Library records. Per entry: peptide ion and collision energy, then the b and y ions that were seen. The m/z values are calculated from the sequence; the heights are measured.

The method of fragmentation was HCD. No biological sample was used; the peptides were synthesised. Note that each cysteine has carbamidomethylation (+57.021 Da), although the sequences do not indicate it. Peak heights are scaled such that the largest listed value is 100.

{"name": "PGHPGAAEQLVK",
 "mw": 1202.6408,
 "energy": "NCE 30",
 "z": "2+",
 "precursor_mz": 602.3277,
 "mzs": [147.1128, 155.0815, 292.1404, 389.1932, 423.1987, 456.7611, 479.7407, 487.3239, 525.2905, 815.4622, 845.3900, 912.5149, 958.4741, 1057.5425],
 "intensities": [27, 3, 39, 3, 6, 10, 12, 3, 16, 6, 6, 100, 18, 5],
 "label": ["y1", "b2", "b3", "b4", "b9^2", "y9^2", "b10^2", "y4", "y10^2", "y8", "b9", "y9", "b10", "b11"]}

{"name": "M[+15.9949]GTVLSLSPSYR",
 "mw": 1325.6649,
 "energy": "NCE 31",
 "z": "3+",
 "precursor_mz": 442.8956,
 "mzs": [175.1190, 205.0641, 261.6372, 305.1532, 338.1823, 405.1802, 425.2143, 518.2643, 522.2671, 605.2963, 609.2991, 722.3832, 809.4152],
 "intensities": [18, 6, 36, 4, 6, 3, 30, 3, 100, 3, 43, 6, 7],
 "label": ["y1", "b2", "y4^2", "y5^2", "y2", "b4", "y3", "b5", "y4", "b6", "y5", "y6", "y7"]}

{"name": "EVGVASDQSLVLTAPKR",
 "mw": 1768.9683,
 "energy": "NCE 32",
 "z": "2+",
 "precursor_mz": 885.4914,
 "mzs": [175.1190, 229.1183, 286.1397, 303.2139, 385.2082, 400.2667, 456.2453, 471.3038, 543.2773, 572.3515, 614.3564, 657.8724, 658.3043, 685.4355, 693.3910, 742.9252, 771.4359, 784.5040, 786.3629, 820.9702, 873.3948, 897.5880, 984.6201, 986.4789, 1085.5474, 1112.6786, 1198.6313, 1227.7056, 1314.7375, 1385.7747, 1484.8431, 1541.8646],
 "intensities": [38, 23, 65, 3, 20, 76, 9, 51, 4, 63, 2, 5, 3, 91, 13, 4, 20, 62, 2, 2, 2, 33, 57, 2, 1, 47, 2, 36, 83, 100, 4, 16],
 "label": ["y1", "b2", "b3", "y2", "b4", "y3", "b5", "y4", "b6", "y5", "y11^2", "y12^2", "b7", "y6", "y13^2", "y14^2", "y15^2", "y7", "b8", "y16^2", "b9", "y8", "y9", "b10", "b11", "y10", "b12", "y11", "y12", "y13", "y14", "y15"]}

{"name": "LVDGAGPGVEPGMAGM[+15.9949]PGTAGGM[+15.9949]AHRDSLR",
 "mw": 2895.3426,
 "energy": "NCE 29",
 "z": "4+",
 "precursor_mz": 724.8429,
 "mzs": [175.1190, 213.1598, 328.1867, 375.2350, 385.2082, 456.2453, 481.2370, 490.2620, 513.2667, 530.2488, 558.2723, 572.9350, 593.7909, 610.3195, 644.3148, 667.3409, 667.9733, 672.8255, 710.9874, 721.3519, 766.4094, 794.8696, 795.3683, 814.3755, 823.3803, 858.8989, 895.4520, 924.4191, 952.9298, 1001.4562, 1049.5262, 1065.9775, 1180.5667, 1251.6038, 1308.6252, 1455.6606],
 "intensities": [2, 4, 2, 4, 1, 4, 21, 1, 3, 4, 4, 1, 6, 1, 4, 5, 35, 8, 1, 100, 8, 5, 7, 3, 19, 10, 13, 3, 4, 17, 8, 2, 2, 1, 3, 1],
 "label": ["y1", "b2", "b3", "y3", "b4", "b5", "y14^3", "y4", "b6", "y15^3", "y10^2", "y17^3", "y11^2", "b7", "y12^2", "b8", "y20^3", "y13^2", "y21^3", "y14^2", "b9", "y15^2", "y24^3", "y25^3", "y16^2", "y17^2", "b10", "y18^2", "y19^2", "y20^2", "b12", "y21^2", "b13", "b14", "b15", "b16"]}

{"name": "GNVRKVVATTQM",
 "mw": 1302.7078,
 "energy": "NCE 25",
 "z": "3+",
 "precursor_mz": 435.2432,
 "mzs": [150.0583, 172.0717, 278.1169, 327.7059, 377.2401, 412.7587, 463.2825, 513.8063, 555.3362, 577.8356, 650.3178, 654.4045, 753.4730, 824.5101, 925.5578],
 "intensities": [100, 7, 2, 5, 5, 7, 24, 37, 6, 29, 3, 6, 7, 7, 5],
 "label": ["y1", "b2", "y2", "b6^2", "b7^2", "b8^2", "b9^2", "b10^2", "b5", "b11^2", "y6", "b6", "b7", "b8", "b9"]}

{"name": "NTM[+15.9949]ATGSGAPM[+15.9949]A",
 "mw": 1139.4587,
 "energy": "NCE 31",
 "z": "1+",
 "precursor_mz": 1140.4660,
 "mzs": [216.0979, 237.0903, 334.1431, 363.1333, 405.1802, 434.1704, 535.2181, 592.2396, 606.2552, 679.2715, 707.3029, 736.2930, 807.3301],
 "intensities": [4, 9, 100, 10, 6, 8, 5, 4, 5, 3, 8, 3, 6],
 "label": ["b2", "y2", "y3", "b3", "y4", "b4", "b5", "b6", "y7", "b7", "y8", "b8", "b9"]}

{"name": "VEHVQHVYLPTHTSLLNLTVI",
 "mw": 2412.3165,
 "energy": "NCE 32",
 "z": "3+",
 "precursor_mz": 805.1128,
 "mzs": [132.1019, 229.1183, 231.1703, 365.6852, 366.1772, 415.2194, 465.2456, 496.7511, 553.2931, 593.3042, 720.8727, 730.3631, 771.3966, 814.9126, 829.4315, 871.4547, 927.9967, 985.0181, 992.4948, 1041.5602, 1105.5789, 1141.6183, 1303.6793],
 "intensities": [12, 5, 45, 20, 52, 28, 28, 33, 18, 23, 11, 44, 20, 33, 36, 63, 63, 100, 34, 16, 62, 6, 7],
 "label": ["y1", "b2", "y2", "b6^2", "b3", "b7^2", "b4", "b8^2", "b9^2", "b5", "b12^2", "b6", "b13^2", "b14^2", "b7", "b15^2", "b16^2", "b17^2", "b8", "b18^2", "b9", "b20^2", "b11"]}

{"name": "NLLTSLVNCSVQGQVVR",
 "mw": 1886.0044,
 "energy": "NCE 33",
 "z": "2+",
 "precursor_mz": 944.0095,
 "mzs": [175.1190, 228.1343, 274.1874, 341.2183, 373.2558, 442.2660, 501.3144, 529.2980, 558.3358, 642.3821, 686.3944, 741.4505, 785.4628, 855.4935, 872.4948, 1015.5241, 1032.5255, 1146.5684, 1245.6368, 1358.7209, 1445.7529, 1546.8007, 1659.8846],
 "intensities": [16, 49, 12, 47, 12, 13, 4, 5, 30, 6, 28, 5, 11, 1, 29, 3, 35, 100, 74, 22, 28, 27, 3],
 "label": ["y1", "b2", "y2", "b3", "y3", "b4", "y4", "b5", "y5", "b6", "y6", "b7", "y7", "b8", "y8", "b9", "y9", "y10", "y11", "y12", "y13", "y14", "y15"]}

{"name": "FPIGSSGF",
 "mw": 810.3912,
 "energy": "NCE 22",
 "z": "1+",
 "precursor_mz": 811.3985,
 "mzs": [223.1077, 245.1284, 310.1397, 358.2125, 397.1718, 415.2340, 454.1932, 502.2660, 567.2773, 589.2980, 646.3195, 664.3301],
 "intensities": [3, 46, 9, 64, 5, 44, 56, 69, 30, 58, 52, 100],
 "label": ["y2", "b2", "y3", "b3", "y4", "b4", "y5", "b5", "y6", "b6", "b7", "y7"]}

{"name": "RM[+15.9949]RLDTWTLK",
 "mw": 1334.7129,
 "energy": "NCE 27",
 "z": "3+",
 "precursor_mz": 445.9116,
 "mzs": [147.1128, 260.1969, 344.6816, 488.2451, 538.7689, 547.3239, 595.3110, 648.3715],
 "intensities": [78, 15, 22, 9, 91, 4, 100, 13],
 "label": ["y1", "y2", "b5^2", "b7^2", "b8^2", "y4", "b9^2", "y5"]}

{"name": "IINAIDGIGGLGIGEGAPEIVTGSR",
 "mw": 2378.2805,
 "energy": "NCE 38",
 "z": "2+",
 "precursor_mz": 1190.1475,
 "mzs": [175.1190, 227.1754, 262.1510, 319.1725, 341.2183, 412.2554, 420.2201, 519.2885, 525.3395, 632.3726, 640.3665, 697.3879, 761.4152, 810.4720, 858.4680, 929.5051, 986.5266, 1115.5691, 1172.5906, 1285.6747, 1342.6962, 1455.7802, 1512.8016, 1569.8231, 1682.9072, 1739.9286, 1854.9556],
 "intensities": [32, 50, 9, 27, 100, 89, 57, 46, 8, 39, 7, 20, 4, 3, 84, 14, 61, 9, 78, 13, 67, 14, 26, 83, 6, 23, 12],
 "label": ["y1", "b2", "y2", "y3", "b3", "b4", "y4", "y5", "b5", "y6", "b6", "b7", "y7", "b8", "y8", "y9", "y10", "y11", "y12", "y13", "y14", "y15", "y16", "y17", "y18", "y19", "y20"]}

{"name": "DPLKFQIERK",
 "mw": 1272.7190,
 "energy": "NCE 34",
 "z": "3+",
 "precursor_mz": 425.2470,
 "mzs": [147.1128, 152.1106, 213.0870, 273.1739, 303.2139, 326.1711, 337.2032, 410.7374, 432.2565, 454.2660, 474.7849, 531.3269, 545.3406, 579.8533, 601.3344, 673.3992, 820.4676, 948.5625],
 "intensities": [32, 3, 18, 3, 18, 7, 3, 42, 46, 3, 82, 94, 60, 25, 4, 41, 100, 10],
 "label": ["y1", "y2^2", "b2", "y4^2", "y2", "b3", "y5^2", "y6^2", "y3", "b4", "y7^2", "y8^2", "y4", "y9^2", "b5", "y5", "y6", "y7"]}